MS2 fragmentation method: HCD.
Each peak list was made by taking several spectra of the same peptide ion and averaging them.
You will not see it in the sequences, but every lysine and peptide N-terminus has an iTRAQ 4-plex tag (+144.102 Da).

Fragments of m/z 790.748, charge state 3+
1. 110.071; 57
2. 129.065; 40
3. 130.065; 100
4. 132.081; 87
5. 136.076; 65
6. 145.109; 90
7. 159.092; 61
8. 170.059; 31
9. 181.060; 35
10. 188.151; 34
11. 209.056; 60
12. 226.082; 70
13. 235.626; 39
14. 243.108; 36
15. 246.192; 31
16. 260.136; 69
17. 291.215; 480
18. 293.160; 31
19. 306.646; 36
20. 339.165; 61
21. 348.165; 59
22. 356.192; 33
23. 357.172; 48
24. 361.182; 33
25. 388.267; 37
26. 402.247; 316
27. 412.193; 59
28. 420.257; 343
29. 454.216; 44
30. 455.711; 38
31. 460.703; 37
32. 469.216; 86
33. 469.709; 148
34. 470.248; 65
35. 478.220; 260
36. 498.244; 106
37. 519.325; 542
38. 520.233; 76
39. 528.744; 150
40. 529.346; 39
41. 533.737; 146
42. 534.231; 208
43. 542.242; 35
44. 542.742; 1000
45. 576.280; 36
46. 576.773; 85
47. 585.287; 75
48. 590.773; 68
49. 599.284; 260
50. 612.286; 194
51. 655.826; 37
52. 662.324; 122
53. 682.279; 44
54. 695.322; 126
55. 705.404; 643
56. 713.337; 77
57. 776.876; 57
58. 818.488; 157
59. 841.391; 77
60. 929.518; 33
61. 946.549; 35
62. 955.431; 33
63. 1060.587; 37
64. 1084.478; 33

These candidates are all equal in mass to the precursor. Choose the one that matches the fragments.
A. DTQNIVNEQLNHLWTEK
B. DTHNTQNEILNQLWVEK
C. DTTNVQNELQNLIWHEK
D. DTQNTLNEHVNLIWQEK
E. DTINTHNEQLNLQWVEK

B fits best. Count of matched b and y ions: 4 for A, 22 for B, 5 for C, 5 for D and 10 for E.

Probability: 0.99
Interpreted peaks:
- 110.071: imm. H
- 145.109: whole tag
- 159.092: imm. W
- 243.108: internal-QN
- 260.136: b1
- 291.215: y1
- 306.646: b4++
- 348.165: b5-H2O++
- 356.192: internal-LNQ
- 357.172: b5++
- 361.182: b2
- 402.247: y2-H2O
- 412.193: b6-H2O++
- 420.257: y2
- 469.216: b7-H2O++
- 469.709: b7-NH3++
- 470.248: a3
- 478.220: b7++
- 498.244: b3
- 519.325: y3
- 533.737: b8-H2O++
- 534.231: b8-NH3++
- 542.742: b8++
- 590.773: b9-NH3++
- 599.284: b9++
- 612.286: b4
- 655.826: b10++
- 695.322: b5-H2O
- 705.404: y4
- 713.337: b5
- 776.876: b12++
- 818.488: y5
- 841.391: b6
- 929.518: y6-NH3
- 946.549: y6
- 955.431: b7
- 1060.587: y7
- 1084.478: b8